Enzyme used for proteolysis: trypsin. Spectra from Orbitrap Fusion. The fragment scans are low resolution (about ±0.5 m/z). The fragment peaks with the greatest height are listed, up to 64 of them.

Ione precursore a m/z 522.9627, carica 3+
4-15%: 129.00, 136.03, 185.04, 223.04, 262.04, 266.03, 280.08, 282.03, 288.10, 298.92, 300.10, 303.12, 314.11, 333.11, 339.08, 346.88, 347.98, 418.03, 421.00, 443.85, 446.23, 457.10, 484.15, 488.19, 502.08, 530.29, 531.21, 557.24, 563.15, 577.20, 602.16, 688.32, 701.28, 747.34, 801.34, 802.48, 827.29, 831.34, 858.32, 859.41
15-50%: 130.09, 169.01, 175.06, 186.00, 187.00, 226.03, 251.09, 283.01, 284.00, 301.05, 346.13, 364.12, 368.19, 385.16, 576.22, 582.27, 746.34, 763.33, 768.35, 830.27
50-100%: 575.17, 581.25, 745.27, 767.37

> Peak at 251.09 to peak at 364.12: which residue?
The residue mass of leucine or isoleucine (L/I) is 113.08, which matches the gap of 113.03.

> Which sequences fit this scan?
HLLPNPQGEPVPLR
Conf.: 0.99

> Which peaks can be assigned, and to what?
y5 581.25, b5 575.17, y7 767.37, b3-H2O 346.13, y5 isotope 582.27, b3 364.12, y3 385.16, y7 isotope 768.35, b5 isotope 576.22, y1 175.06, b2 251.09, y3-NH3 368.19, a2 223.04, y4 484.15, y2 288.10, b5-H2O 557.24, y11++ 602.16

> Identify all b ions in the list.
b2, b3 and b5.

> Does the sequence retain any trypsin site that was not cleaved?
No missed cleavages.

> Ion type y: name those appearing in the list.
y1, y2, y3, y4, y5, y7 and y11.